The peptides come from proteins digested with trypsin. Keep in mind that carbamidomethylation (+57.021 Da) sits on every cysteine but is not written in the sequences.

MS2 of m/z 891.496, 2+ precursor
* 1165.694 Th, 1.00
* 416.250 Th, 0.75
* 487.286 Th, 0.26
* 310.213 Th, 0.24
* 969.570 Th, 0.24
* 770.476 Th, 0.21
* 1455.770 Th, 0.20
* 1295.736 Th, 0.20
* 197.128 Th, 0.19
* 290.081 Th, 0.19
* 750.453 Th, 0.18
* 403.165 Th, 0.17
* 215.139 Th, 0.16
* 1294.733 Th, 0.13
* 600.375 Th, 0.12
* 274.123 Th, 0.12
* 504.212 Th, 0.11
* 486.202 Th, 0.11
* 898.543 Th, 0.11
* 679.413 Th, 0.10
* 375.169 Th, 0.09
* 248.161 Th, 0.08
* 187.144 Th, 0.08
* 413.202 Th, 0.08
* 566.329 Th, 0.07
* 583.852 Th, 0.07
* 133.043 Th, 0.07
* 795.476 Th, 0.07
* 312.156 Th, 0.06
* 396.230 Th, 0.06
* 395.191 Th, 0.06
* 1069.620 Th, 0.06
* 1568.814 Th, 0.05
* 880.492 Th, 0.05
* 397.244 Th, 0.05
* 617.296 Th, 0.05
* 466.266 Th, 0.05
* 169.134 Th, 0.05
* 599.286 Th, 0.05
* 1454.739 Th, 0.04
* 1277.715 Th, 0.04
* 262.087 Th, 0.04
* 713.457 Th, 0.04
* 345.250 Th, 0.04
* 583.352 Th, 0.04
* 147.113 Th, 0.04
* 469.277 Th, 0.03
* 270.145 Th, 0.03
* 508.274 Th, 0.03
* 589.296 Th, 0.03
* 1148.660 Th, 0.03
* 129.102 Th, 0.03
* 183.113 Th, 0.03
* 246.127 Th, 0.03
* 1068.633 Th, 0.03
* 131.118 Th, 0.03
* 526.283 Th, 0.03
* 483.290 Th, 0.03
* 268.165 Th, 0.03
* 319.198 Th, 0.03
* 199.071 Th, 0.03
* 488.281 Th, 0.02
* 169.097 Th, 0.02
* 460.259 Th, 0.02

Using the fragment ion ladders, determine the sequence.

Charge 2+ and m/z 891.496 put the neutral mass of the precursor at 1780.977 Da.

y series (read from the C-terminus; start 19.018, water plus a proton):
y1 147.113: +128.095 = K
y2 248.161: +101.048 = T
y3 319.198: +71.037 = A
y4 416.250: +97.052 = P
y5 487.286: +71.036 = A
y6 600.375: +113.089 = L/I
y7 713.457: +113.082 = L/I
y8 770.476: +57.019 = G
y9 898.543: +128.067 = Q
y10 969.570: +71.027 = A
y11 1068.633: +99.063 = V
y12 1165.694: +97.061 = P
y13 1294.733: +129.039 = E
MH+ exceeds the last y ion by 487.25, corresponding to a gap that this step does not resolve

The b ladder begins at 1.007 (a proton) and is read from the N-terminus:
b2 215.139: +214.132 = a gap that could be L/I + T
b? 617.296: +402.157 = a gap that this step does not resolve

Given the precursor mass, the b ion at 215.139 and the y ion at 1294.733 break bonds that are 273.12 apart: a gap that could be C(+57.02) + L/I, or S + W

Partial sequence: [214.132 Da][273.12 Da]EPVAQGLLAPATK. I and L are not distinguished.

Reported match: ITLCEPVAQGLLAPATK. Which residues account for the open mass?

214.132 = IT (calculated 214.132)
273.12 = LC(cam) (calculated 273.115)
Calculated mass 1780.976 Da; observed 1780.977 Da.

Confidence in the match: very high, 99%
Fragment ions: 147.113 -> y1 | 248.161 -> y2 | 319.198 -> y3 | 416.250 -> y4 | 487.286 -> y5 | 600.375 -> y6 | 713.457 -> y7 | 770.476 -> y8 | 898.543 -> y9 | 969.570 -> y10 | 1068.633 -> y11 | 1165.694 -> y12 | 583.352 -> y12^2 | 1294.733 -> y13 | 215.139 -> b2 | 617.296 -> b5 | 129.102 -> y1-H2O | 469.277 -> y5-H2O | 1148.660 -> y12-NH3 | 197.128 -> b2-H2O | 310.213 -> b3-H2O | 599.286 -> b5-H2O | 187.144 -> a2 | 169.097 -> int(AP) | 246.127 -> int(LC-CO) | 262.087 -> int(CE-CO) | 268.165 -> int(PVA) | 270.145 -> int(PAT) | 274.123 -> int(LC) | 290.081 -> int(CE) | 375.169 -> int(TLC) | 403.165 -> int(LCE) | 486.202 -> int(CEPV) | 504.212 -> int(TLCE) | 566.329 -> int(PVAQGL) | 133.043 -> immonium C(cam) | 1295.736 -> y13 iso1